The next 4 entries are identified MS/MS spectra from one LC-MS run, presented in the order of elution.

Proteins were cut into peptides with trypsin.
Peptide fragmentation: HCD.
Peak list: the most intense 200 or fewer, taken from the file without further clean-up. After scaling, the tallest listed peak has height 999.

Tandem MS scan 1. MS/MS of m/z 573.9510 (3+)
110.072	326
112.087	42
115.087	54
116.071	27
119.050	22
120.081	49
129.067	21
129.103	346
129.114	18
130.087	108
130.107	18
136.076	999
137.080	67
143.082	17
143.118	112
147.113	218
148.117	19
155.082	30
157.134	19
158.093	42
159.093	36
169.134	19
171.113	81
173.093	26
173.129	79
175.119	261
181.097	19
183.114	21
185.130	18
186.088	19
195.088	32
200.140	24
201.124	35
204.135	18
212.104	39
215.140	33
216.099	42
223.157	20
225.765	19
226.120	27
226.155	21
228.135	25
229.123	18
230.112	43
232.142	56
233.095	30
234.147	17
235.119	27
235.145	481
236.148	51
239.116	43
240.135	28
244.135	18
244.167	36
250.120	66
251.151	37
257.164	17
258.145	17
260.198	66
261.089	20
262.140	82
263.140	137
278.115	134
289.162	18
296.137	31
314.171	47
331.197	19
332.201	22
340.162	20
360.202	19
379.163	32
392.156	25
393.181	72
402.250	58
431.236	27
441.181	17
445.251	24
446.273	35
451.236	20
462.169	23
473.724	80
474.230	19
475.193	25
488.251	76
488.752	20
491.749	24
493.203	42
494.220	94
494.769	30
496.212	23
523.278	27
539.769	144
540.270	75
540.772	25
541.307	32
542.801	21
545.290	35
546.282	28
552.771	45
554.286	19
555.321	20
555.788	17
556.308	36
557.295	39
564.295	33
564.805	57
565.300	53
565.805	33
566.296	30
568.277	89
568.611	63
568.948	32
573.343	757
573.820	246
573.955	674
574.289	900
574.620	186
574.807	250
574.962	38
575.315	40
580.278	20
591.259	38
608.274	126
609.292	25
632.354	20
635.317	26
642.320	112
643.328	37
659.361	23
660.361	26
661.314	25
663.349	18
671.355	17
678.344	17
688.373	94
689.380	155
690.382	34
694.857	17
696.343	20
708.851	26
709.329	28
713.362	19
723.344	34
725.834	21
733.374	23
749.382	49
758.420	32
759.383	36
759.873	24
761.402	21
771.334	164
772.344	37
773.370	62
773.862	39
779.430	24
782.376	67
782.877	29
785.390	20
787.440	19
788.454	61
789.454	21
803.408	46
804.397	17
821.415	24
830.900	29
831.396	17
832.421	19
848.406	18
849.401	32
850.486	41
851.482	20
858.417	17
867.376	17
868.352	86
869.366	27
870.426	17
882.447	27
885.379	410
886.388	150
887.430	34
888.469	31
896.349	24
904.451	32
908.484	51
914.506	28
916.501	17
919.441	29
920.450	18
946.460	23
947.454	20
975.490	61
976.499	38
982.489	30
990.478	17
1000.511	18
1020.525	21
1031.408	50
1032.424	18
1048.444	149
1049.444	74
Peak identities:
- y1 +R, 175.119
- y3 +FE, 451.236
- y3++, 226.120
- y4 +E, 580.278
- y5 +E, 709.329
- y9++, 539.769
- y11++ +QD, 661.314
- y12++ +E, 725.834
- y13++ +L, 782.376
- b5, 642.320
- b6 +A, 713.362
- b11++, 635.317
- b12++ +F, 708.851
- b13++ +E, 773.370
- y1-NH3, 158.093
- y7-NH3, 919.441
- y8-NH3, 990.478
- y13-NH3++, 773.862
- b6-NH3, 696.343
- a1, 129.114
- precursor-NH3+++, 568.277
- precursor+++, 573.955
- R-NH3 immonium, 112.087
- F immonium, 120.081
- y9++ M+1, 540.270
- y9++ M+2, 540.772
- precursor-NH3+++ M+1, 568.611
- precursor-NH3+++ M+2, 568.948
- precursor+++ M+1, 574.289
- precursor+++ M+2, 574.620
- b5 M+1, 643.328
- y13++ M+1, 782.877
- y7-NH3 M+1, 920.450
Sequence: RLEQDAAAREEFER
Match confidence: 90%
Share of listed intensity explained: 24% | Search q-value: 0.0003 | Residues whose order the peaks leave open: Q4-D5, A7-R9
Probable second peptide in the scan: VYNYNTMDK (2+, m/z 574.26): y1 147.113, y2 262.140, b2 263.140, y3 393.181, y5 608.274, y6 771.334, y7 885.379, y8 1048.444

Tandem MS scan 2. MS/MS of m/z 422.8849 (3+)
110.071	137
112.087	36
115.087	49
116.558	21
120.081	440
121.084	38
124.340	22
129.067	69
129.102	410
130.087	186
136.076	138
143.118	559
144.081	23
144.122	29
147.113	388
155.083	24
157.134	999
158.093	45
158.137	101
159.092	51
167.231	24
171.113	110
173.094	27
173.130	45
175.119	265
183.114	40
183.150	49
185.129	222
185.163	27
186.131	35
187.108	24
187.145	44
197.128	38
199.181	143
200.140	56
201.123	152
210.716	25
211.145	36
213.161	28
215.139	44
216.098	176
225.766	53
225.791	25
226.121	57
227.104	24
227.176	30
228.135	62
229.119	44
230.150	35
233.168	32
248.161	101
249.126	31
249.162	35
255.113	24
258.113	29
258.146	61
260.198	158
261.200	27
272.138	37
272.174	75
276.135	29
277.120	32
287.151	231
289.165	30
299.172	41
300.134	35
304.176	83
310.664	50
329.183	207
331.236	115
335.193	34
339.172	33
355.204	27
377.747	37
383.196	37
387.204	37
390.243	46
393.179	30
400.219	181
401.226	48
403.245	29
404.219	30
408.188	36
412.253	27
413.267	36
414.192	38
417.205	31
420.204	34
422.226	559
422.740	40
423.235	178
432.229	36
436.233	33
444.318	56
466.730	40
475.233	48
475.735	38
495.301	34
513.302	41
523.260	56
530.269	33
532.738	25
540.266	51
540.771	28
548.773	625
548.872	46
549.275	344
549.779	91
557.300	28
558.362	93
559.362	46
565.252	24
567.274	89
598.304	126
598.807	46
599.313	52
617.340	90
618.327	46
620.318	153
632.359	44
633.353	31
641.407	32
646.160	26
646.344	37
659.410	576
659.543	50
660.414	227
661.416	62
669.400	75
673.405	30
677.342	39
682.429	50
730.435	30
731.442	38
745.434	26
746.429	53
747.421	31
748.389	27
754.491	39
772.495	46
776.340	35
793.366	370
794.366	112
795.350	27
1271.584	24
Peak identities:
- y1 +R, 175.119
- y2 +N, 289.165
- y3 +M, 420.204
- y4 +F, 567.274
- y6 +PE, 793.366
- y7++ +R, 475.233
- y8++ +F, 548.773
- y9++ +V, 598.304
- b2 +AV, 171.113
- y1-NH3, 158.093
- y2-NH3, 272.138
- y6-NH3, 776.340
- y7-NH3++, 466.730
- y8-NH3++, 540.266
- a2, 143.118
- precursor-NH3+++, 417.205
- VFR internal, 403.245
- R-NH3 immonium, 112.087
- F immonium, 120.081
- F immonium M+1, 121.084
- a2 M+1, 144.122
- y7++ M+1, 475.735
- y8-NH3++ M+1, 540.771
- y8++ M+1, 549.275
- y8++ M+2, 549.779
- y9++ M+1, 598.807
- y9++ M+2, 599.313
- y6 M+1, 794.366
Sequence: AVFRPEFMNR
Match confidence: 99%
Share of listed intensity explained: 28% | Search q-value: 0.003 | Residues whose order the peaks leave open: P5-E6

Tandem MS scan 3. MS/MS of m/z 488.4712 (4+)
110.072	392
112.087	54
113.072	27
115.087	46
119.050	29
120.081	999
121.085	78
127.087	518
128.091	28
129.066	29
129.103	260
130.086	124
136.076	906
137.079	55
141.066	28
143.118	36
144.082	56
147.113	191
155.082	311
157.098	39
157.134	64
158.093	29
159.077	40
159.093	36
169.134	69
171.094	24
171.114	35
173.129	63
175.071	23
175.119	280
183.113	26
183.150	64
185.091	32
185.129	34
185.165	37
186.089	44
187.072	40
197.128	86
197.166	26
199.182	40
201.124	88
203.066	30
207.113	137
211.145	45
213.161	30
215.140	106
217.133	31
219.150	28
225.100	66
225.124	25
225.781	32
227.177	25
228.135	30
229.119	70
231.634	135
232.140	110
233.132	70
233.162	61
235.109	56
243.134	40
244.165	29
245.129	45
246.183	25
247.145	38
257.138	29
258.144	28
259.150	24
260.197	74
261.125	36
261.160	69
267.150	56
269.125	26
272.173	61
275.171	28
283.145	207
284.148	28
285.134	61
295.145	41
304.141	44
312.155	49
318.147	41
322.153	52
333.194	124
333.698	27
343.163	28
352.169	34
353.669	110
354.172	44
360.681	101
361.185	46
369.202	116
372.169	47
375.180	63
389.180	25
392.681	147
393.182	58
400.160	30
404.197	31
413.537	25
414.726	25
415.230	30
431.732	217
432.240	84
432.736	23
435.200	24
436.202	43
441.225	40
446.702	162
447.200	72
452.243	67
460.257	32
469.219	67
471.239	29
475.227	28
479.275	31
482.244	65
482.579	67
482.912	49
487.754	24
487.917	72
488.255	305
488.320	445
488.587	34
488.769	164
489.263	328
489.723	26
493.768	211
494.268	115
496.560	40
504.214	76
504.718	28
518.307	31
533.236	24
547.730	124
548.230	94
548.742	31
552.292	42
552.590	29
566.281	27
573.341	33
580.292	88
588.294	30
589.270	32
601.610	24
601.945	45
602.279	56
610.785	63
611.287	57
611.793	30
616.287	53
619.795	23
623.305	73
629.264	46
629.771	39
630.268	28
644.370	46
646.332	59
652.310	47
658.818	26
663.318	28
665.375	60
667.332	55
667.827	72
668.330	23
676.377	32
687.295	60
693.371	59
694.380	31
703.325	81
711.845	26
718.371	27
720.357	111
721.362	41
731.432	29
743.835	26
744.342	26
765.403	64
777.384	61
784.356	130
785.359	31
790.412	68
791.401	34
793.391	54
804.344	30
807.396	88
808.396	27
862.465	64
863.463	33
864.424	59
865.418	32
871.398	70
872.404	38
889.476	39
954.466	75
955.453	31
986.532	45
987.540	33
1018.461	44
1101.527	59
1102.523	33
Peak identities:
- y1 +R, 175.119
- y2 +G, 232.140
- y3 +H, 369.202
- y6 +GNM[Oxidation], 687.295
- y7 +P, 784.356
- y7++, 392.681
- y8 +S, 871.398
- y8++, 436.202
- y9 +F, 1018.461
- y10+++ +F, 389.180
- y13++ +PSH, 743.835
- b2 +GP, 155.082
- b3 +Y, 318.147
- y1-NH3, 158.093
- y3-NH3, 352.169
- y5-CH4SO, 566.281
- y6-CH4SO, 623.305
- y7-CH4SO, 720.357
- y7-CH4SO++, 360.681
- y8-CH4SO++, 404.197
- y9-CH4SO, 954.466
- y10-CH4SO, 1101.527
- y13-CH4SO++, 711.845
- b12-H2O++, 652.310
- a2, 127.087
- PGN internal, 269.125
- PSH-H2O internal, 304.141
- PSH internal, 322.153
- SHF internal, 372.169
- FPSH internal, 469.219
- PSHFF internal, 616.287
- PSHFFS internal, 703.325
- H immonium, 110.072
- R-NH3 immonium, 112.087
- F immonium, 120.081
- Y immonium, 136.076
- F immonium M+1, 121.085
- a2 M+1, 128.091
- Y immonium M+1, 137.079
- y7-CH4SO++ M+1, 361.185
- y7++ M+1, 393.182
- y7-CH4SO M+1, 721.362
- y13++ M+1, 744.342
- y7 M+1, 785.359
- y8 M+1, 872.404
- y10-CH4SO M+1, 1102.523
Sequence: GPYFPSHFFSPGNM[Oxidation]HGR
Match confidence: 99%
Share of listed intensity explained: 38% | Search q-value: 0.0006 | Residues whose order the peaks leave open: G1-P2, P5-H7, G12-M14

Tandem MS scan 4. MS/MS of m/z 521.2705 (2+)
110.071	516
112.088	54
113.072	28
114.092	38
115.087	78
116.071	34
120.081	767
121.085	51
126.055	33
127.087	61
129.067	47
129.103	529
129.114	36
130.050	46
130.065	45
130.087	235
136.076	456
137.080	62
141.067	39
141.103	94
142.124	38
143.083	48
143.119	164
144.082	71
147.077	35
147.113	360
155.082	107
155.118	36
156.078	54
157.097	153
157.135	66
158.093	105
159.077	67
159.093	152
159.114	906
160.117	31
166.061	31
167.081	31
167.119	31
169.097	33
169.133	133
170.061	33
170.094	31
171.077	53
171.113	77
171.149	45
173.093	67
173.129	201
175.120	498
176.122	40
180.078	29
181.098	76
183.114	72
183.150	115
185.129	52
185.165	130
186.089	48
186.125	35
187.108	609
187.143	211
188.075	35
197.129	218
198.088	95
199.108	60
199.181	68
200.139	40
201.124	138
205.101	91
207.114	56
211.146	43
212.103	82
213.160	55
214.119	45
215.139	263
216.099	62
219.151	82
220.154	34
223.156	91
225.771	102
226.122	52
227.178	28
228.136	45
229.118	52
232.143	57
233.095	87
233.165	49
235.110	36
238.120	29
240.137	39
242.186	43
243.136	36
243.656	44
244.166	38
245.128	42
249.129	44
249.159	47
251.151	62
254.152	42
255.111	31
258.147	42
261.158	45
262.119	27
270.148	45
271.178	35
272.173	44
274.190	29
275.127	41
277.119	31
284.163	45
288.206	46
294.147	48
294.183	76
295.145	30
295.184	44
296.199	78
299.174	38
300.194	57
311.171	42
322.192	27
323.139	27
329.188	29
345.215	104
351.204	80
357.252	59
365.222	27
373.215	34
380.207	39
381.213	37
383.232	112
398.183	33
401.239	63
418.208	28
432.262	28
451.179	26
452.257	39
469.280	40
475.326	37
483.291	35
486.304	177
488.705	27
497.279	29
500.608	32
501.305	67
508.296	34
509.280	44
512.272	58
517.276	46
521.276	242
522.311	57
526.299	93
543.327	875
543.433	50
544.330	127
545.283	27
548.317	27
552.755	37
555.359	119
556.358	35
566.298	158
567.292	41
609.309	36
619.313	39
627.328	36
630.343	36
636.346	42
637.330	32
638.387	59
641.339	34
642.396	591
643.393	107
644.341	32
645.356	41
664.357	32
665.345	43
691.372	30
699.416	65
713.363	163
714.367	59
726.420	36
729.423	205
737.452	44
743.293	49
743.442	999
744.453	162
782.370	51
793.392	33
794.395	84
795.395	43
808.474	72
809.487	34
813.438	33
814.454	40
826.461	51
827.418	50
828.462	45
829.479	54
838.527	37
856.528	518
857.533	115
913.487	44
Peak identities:
- y1 +K, 147.113
- y2 +F, 294.183
- y4 +AS, 452.257
- y5 +G, 509.280
- y6 +G, 566.298
- y7 +F, 713.363
- y8 +I, 826.461
- y9 +S, 913.487
- b2 +QS, 216.099
- b3 +I, 329.188
- y1-H2O, 129.103
- y1-NH3, 130.087
- b2-H2O, 198.088
- b3-H2O, 311.171
- precursor-H2O++, 512.272
- precursor++, 521.276
- F immonium, 120.081
- F immonium M+1, 121.085
- y7 M+1, 714.367
Sequence: QSIFGGASFK
Match confidence: 90%
Share of listed intensity explained: 16% | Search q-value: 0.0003 | Residues whose order the peaks leave open: A7-S8